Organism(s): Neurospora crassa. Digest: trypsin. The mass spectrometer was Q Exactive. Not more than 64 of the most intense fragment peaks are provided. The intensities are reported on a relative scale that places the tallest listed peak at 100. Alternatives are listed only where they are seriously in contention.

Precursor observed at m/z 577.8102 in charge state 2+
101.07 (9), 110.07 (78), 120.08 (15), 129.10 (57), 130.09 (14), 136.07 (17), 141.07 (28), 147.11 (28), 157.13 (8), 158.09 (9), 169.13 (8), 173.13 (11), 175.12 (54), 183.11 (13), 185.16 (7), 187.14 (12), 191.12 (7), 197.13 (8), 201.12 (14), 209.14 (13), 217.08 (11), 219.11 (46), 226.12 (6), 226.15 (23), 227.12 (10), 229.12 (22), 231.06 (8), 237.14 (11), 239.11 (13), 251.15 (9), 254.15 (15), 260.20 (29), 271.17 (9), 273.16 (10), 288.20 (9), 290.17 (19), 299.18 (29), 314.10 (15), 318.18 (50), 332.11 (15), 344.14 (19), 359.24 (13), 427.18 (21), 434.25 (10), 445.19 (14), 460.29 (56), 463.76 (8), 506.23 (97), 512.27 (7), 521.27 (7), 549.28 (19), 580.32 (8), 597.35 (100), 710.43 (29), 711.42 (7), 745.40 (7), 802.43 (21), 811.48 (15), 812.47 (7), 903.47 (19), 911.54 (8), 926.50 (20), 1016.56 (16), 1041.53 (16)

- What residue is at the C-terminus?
  Arginine (R).

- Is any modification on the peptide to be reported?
  No, none to report.

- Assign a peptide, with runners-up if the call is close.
  LDDTIHTALR, 0.99

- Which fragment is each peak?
  imm(H) (110.07) | y1-17 (158.09) | y1 (175.12) | a2 (201.12) | internal DT (217.08) | b2 (229.12) | internal DD (231.06) | internal HT (239.11) | internal IH (251.15) | y2-17 (271.17) | y2 (288.20) | y5-18^2+ (290.17) | y5^2+ (299.18) | internal DDT-18 (314.10) | internal DDT (332.11) | b3 (344.14) | y3 (359.24) | b4-18 (427.18) | b4 (445.19) | y4 (460.29) | y8^2+ (463.76) | y9-18^2+ (512.27) | y9^2+ (521.27) | y5-17 (580.32) | y5 (597.35) | y6 (710.43) | y7 (811.48) | y8 (926.50) | y9 (1041.53)

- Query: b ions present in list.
  b2, b3 and b4.

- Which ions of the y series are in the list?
  y1, y2, y3, y4, y5, y6, y7, y8 and y9.